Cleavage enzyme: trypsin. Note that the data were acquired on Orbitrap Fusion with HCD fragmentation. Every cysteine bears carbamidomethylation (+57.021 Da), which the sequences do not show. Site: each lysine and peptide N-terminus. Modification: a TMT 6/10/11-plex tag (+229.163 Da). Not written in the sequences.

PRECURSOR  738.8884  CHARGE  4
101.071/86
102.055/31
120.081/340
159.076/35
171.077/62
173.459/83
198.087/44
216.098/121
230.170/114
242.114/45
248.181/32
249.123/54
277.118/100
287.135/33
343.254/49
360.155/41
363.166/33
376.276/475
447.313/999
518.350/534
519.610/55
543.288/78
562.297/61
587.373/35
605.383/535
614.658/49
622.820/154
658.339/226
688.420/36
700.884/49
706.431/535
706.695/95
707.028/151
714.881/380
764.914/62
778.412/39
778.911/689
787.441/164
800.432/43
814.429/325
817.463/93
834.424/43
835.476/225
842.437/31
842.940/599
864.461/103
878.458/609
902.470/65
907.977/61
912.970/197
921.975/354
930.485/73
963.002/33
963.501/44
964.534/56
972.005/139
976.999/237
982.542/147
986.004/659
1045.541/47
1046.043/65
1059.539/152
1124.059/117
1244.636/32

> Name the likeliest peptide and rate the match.
LSELDDRADALQAGASQFETSAAK [high, 99%]

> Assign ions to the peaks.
{"imm Q": 101.071, "imm E": 102.055, "imm F": 120.081, "AS internal": 159.076, "SQ-H2O internal": 198.087, "SQ internal": 216.098, "intact tag": 230.170, "FE-CO internal": 249.123, "FE internal": 277.118, "ASQ internal": 287.135, "b1": 343.254, "SQF internal": 363.166, "y1": 376.276, "y2": 447.313, "y3": 518.350, "y4-H2O": 587.373, "y4": 605.383, "b9²⁺": 622.820, "b10²⁺": 658.339, "y5-H2O": 688.420, "y5": 706.431, "b11²⁺": 714.881, "b12²⁺": 778.911, "b5": 787.441, "b13²⁺": 814.429, "y6-H2O": 817.463, "b14-NH3²⁺": 834.424, "y6": 835.476, "b14²⁺": 842.940, "b15²⁺": 878.458, "b6": 902.470, "b16-H2O²⁺": 912.970, "b16²⁺": 921.975, "y7-H2O": 964.534, "b17-H2O²⁺": 976.999, "y7": 982.542, "b17²⁺": 986.004, "b18²⁺": 1059.539, "b19²⁺": 1124.059, "b9": 1244.636}